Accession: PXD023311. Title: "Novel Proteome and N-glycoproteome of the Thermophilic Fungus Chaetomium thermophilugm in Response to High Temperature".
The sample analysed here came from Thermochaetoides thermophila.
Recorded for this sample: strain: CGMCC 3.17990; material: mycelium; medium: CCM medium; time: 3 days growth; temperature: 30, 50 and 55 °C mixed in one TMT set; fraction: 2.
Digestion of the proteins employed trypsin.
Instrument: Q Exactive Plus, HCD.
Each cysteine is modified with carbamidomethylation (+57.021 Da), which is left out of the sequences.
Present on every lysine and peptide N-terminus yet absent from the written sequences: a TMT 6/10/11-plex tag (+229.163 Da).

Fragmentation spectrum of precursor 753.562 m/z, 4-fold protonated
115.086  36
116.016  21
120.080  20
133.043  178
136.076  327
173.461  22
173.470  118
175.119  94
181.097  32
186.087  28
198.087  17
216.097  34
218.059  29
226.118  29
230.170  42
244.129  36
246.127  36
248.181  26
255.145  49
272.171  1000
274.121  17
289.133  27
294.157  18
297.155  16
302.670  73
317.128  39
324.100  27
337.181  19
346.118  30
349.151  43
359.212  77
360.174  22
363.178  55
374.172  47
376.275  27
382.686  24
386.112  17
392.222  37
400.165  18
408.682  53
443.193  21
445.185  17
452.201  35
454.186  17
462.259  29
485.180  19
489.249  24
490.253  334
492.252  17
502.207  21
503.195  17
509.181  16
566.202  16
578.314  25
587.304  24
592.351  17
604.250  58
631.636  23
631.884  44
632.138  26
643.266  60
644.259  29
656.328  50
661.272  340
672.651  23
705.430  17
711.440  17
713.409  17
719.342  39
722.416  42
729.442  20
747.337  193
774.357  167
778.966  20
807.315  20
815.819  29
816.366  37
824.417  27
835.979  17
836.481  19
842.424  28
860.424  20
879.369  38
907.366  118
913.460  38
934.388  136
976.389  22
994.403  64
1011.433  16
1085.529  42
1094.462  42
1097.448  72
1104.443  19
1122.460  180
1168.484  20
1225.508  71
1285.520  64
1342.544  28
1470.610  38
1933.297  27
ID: EMPCCSQYGQCGVGAYCLGGCDPR
Chance of being right: 99%
PTMs: only the fixed ones; Theoretical neutral mass: 3010.2162 Da; Intensity explained: 71%; Protein: Putative cell wall protein (CTHT_0072510, G0SFX7); Location: 34-57; Species: Chaetomium thermophilum; Neutral mass: 3010.219 Da
Matched peaks: y1 at 175.119; y2 at 272.171; y4^2 at 274.121; y5 at 604.250; y6 at 661.272; y7 at 774.357; y8 at 934.388; y9 at 1097.448; y10 at 1168.484; y11 at 1225.508; b1 at 359.212; b2 at 490.253; b3 at 587.304; b4 at 747.337; b5 at 907.366; b6 at 994.403; b7 at 1122.460; b8 at 1285.520; b9 at 1342.544; b10 at 1470.610; y2-NH3 at 255.145; y6-H2O at 643.266; b6-H2O at 976.389; b7-H2O at 1104.443; a2 at 462.259; a4 at 719.342; a5 at 879.369; a7 at 1094.462; int(GQ) at 186.087; int(SQ-H2O) at 198.087; int(SQ) at 216.097; int(CG) at 218.059; int(CGV) at 317.128; int(YC) at 324.100; int(GQC) at 346.118; int(QYG) at 349.151; int(QCGV) at 445.185; int(YGQC) at 509.181; C(cam) immonium at 133.043; Y immonium at 136.076; cleaved tag at 230.170